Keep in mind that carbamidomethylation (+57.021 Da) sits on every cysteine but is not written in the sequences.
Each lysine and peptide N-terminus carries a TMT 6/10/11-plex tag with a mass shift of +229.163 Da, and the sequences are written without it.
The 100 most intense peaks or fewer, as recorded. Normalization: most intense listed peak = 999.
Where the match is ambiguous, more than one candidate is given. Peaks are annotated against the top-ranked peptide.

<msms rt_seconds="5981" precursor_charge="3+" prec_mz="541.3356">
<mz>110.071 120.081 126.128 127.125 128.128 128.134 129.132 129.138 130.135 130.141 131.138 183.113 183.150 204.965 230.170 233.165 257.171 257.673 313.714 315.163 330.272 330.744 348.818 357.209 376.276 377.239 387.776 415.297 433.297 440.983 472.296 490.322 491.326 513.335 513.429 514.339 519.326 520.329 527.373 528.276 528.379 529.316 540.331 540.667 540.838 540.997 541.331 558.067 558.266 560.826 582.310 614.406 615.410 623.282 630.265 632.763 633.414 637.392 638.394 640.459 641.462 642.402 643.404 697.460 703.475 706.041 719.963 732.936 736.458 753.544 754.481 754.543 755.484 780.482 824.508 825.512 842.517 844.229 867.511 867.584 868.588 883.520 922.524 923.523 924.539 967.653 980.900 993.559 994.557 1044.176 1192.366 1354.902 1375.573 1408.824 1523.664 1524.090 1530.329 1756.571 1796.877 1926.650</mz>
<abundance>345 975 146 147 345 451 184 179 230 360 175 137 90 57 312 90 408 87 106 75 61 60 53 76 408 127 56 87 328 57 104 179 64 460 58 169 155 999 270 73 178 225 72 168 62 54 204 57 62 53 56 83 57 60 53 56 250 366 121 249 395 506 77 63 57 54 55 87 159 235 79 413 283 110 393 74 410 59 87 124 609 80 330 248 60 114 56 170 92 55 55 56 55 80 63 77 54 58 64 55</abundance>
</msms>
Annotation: 376.276: y1 +K | 433.297: y2 +G | 520.329: y3 +S | 633.414: y4 +I | 780.482: y5 +F | 867.511: y6 +S | 472.296: b2 +LE | 529.316: b3 +G | 642.402: b4 +L | 755.484: b5 +L | 842.517: b6 +S | 615.410: y4-H2O | 824.508: b6-H2O | 614.406: a4 | 541.331: prec^3 | 120.081: imm. F | 230.170: tag ion | 126.128: reporter | 127.125: reporter | 128.128: reporter | 128.134: reporter | 129.132: reporter | 129.138: reporter | 130.135: reporter | 130.141: reporter | 131.138: reporter | 643.404: b4 isotope | 825.512: b6-H2O isotope
Proposed peptide: LEGLLSFISGK
How sure: 99%
Mods: only the fixed ones; Matched intensity: 47%; Bonds covered: 9 of 10; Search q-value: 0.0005
Probably co-isolated: FLFVADAIHK/3 at m/z 540.33, with 490.322: b2 | 513.335: y2 | 637.392: b3 | 697.460: y4 | 736.458: b4 | 883.520: y6 | 922.524: b6 | 993.559: b7

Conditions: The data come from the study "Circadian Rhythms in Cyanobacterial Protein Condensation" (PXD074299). Material from Synechococcus elongatus PCC 7942 = FACHB-805 was analysed. Pellet and supernatant proteins chloroform-methanol extracted, trypsin digested, TMT labelled and fractionated; nano C18 Reprosil column, 180 min ACN gradient, Orbitrap Fusion Lumos DDA top20 HCD. Sample details: strain: PCC 7942; time: dusk; extract: insoluble pellet fraction. Cleaved with trypsin. Tandem mass spectra were obtained on Orbitrap Fusion Lumos by means of HCD fragmentation.